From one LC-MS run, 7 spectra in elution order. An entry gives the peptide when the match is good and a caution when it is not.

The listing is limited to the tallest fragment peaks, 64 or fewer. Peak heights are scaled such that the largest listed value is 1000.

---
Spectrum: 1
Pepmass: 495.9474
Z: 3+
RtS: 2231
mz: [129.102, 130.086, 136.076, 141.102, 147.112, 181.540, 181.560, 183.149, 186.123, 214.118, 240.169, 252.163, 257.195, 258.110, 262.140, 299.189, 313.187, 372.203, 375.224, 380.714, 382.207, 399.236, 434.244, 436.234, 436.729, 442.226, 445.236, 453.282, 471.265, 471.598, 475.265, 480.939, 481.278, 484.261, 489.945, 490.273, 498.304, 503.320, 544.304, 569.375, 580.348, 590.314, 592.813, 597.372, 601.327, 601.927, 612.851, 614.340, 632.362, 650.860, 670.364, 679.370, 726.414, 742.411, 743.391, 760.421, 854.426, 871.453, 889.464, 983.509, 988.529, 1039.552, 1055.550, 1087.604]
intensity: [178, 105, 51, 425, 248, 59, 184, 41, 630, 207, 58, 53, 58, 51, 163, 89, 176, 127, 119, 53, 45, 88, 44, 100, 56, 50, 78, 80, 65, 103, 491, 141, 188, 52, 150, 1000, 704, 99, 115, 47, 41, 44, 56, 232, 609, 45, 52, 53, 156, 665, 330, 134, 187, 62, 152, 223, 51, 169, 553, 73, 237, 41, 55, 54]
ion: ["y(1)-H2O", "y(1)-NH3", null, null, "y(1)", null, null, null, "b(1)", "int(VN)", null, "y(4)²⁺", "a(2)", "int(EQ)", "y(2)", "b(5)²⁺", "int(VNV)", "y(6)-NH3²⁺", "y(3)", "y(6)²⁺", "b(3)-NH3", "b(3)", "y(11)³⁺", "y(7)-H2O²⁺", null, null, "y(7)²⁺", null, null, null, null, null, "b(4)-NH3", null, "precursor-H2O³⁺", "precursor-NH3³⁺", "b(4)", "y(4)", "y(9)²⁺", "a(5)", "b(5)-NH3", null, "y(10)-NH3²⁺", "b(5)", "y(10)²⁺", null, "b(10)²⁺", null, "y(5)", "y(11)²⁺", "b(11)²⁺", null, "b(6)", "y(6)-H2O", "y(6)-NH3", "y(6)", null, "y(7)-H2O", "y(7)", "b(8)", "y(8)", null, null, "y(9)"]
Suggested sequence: (cam)-KVNVVEQEKIDK [55%]; else K(cam)VNVVEQEKIDK [30%]
Positional isomers that this scan does not fully resolve.

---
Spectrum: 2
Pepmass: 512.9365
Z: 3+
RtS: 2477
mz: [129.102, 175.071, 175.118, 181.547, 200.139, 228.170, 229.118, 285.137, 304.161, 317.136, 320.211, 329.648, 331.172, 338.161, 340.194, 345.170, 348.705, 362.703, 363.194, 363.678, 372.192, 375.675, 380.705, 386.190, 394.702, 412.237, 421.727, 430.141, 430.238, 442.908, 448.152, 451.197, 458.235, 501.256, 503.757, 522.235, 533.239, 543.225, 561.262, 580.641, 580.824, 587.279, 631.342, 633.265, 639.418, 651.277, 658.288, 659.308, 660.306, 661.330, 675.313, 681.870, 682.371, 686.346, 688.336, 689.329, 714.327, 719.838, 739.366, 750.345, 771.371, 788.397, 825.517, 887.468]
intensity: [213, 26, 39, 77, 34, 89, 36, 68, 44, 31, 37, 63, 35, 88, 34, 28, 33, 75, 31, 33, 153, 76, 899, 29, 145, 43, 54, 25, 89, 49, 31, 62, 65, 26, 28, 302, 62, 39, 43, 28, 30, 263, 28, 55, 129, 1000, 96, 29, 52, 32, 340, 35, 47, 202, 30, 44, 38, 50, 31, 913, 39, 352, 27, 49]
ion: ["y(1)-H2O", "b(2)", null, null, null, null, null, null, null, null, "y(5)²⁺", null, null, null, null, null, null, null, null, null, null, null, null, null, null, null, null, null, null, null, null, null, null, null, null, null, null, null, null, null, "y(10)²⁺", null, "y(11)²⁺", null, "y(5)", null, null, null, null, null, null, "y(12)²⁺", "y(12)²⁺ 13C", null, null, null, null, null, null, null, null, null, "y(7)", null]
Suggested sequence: SSTTSM(ox)TSVPK(cam)PLK [35%]

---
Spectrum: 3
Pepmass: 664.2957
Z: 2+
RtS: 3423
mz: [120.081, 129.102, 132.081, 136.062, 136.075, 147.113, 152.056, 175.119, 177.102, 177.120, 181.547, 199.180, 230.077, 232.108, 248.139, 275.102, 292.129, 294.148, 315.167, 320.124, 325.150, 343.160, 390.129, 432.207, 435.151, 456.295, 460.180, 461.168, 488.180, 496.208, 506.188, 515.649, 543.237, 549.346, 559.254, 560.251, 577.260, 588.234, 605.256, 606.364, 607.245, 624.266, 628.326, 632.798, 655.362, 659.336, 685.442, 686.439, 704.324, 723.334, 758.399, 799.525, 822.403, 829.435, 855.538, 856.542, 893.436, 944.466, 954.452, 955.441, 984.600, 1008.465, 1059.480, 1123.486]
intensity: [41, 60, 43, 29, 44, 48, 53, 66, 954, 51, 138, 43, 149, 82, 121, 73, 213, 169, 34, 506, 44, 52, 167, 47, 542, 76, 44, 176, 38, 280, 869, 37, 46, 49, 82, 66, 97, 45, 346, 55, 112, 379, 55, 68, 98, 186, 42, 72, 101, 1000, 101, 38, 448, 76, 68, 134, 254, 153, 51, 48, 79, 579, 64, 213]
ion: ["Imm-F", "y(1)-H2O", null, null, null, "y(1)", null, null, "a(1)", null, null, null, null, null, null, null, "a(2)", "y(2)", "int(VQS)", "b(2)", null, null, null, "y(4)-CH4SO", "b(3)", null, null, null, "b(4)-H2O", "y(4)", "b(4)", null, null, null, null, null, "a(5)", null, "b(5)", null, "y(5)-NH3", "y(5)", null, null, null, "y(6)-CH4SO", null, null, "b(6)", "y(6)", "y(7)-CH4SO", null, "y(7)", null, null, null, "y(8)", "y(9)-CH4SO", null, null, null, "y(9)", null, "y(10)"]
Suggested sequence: (cam)-FDDAVVQSDM(ox)K [85%]

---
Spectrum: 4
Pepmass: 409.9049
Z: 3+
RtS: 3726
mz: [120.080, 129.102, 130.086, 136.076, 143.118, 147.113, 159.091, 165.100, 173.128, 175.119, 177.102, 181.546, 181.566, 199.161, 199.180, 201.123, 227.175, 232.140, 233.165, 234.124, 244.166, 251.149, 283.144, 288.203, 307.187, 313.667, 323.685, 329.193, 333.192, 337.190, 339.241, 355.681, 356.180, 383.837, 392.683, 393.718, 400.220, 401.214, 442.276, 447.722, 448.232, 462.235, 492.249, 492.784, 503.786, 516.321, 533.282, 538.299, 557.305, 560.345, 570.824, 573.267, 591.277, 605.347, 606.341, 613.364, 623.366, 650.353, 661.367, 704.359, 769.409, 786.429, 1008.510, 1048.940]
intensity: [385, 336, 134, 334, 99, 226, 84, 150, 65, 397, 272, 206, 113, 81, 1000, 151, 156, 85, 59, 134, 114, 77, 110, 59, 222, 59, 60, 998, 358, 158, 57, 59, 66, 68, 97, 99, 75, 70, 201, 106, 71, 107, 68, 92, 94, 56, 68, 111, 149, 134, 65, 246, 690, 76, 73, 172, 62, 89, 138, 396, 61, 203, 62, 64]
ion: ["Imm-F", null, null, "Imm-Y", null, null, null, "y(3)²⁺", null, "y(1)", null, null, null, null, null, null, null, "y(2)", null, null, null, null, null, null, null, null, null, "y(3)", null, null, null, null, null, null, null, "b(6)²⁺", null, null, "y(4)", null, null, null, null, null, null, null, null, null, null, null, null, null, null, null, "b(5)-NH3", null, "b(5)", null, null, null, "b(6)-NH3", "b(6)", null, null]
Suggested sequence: KPHLFYIPGR [99%]

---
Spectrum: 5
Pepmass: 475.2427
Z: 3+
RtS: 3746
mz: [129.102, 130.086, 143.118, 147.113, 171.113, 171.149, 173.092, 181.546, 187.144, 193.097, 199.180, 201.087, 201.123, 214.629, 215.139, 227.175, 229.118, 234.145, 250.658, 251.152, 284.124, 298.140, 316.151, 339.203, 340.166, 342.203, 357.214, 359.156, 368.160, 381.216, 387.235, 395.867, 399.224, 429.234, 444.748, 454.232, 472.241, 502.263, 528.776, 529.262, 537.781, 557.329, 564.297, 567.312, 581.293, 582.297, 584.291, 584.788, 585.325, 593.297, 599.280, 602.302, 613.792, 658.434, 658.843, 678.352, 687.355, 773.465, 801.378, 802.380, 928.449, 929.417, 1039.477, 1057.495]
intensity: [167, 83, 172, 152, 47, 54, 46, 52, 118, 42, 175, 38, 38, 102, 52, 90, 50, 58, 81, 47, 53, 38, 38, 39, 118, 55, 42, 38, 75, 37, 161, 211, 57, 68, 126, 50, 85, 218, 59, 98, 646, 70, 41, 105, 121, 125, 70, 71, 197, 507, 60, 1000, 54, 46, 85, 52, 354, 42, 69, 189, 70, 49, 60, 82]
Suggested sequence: no peptide assigned

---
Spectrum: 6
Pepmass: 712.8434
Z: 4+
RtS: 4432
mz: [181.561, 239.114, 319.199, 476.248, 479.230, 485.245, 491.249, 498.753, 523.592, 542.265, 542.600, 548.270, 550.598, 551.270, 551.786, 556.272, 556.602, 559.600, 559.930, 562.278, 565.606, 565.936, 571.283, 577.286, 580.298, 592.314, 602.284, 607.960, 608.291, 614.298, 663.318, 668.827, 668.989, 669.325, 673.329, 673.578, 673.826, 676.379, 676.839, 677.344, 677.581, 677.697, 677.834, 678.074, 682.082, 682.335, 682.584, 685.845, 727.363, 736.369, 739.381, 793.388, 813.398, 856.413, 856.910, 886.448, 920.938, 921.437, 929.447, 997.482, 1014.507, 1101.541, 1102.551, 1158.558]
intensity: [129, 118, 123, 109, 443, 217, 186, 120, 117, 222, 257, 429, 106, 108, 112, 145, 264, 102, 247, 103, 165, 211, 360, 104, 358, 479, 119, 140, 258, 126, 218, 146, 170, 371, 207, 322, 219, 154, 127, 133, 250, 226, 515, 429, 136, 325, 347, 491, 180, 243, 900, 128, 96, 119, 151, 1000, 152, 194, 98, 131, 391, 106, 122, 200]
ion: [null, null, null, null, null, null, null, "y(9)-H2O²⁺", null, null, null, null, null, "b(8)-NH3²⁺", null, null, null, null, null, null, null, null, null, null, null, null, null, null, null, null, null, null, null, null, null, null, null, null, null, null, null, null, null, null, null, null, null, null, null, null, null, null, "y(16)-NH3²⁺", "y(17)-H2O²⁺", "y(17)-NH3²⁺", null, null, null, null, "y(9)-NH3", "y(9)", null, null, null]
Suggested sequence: RC(cam)IYYFKSSTSASPQGAFSLSGYNR with an M+1 precursor [35%]

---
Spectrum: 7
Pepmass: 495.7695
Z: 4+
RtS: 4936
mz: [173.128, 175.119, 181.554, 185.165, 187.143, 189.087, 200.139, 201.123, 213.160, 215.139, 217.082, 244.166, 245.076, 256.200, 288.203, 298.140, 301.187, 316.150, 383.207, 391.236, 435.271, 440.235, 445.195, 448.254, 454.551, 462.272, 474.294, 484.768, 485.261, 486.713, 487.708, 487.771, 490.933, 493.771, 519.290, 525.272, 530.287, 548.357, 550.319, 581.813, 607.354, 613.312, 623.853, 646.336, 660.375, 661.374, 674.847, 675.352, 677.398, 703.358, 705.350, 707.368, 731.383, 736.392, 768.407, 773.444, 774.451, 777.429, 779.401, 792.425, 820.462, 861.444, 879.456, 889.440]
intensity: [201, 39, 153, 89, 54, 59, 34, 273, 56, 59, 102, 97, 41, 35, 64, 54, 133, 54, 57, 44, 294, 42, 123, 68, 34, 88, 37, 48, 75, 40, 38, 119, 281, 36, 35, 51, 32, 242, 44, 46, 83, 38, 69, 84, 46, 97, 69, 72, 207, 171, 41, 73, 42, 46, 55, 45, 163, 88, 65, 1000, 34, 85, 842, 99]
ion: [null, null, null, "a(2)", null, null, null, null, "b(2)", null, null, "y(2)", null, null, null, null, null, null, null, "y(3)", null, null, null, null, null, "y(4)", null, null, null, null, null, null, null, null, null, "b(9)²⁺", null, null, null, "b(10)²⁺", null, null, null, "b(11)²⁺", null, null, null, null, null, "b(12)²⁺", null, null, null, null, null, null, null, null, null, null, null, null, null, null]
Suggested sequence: VIDKDGIH(cam)NLENIAFPK [15%]; else VIDK(cam)DGIHNLENIAFPK [10%]; else VIDKD(cam)GIHNLENIAFPK [5%]; else VID(cam)KDGIHNLENIAFPK [5%]
Positional isomers that this scan does not fully resolve.

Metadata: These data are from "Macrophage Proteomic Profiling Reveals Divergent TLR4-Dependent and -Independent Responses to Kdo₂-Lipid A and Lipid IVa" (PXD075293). The sample material stems from Mus musculus. Sample conditions: strain: immortalized bone-marrow-derived macrophages (iBMDM); material: cells; genotype: wild type; treatment: Pam3CSK4 priming then transfected Kdo2-lipid A (double stimulation); time: 6 h priming then 24 h transfection. Cleaved with trypsin. The mass spectrometer used was LTQ Orbitrap Elite, with HCD as the fragmentation method.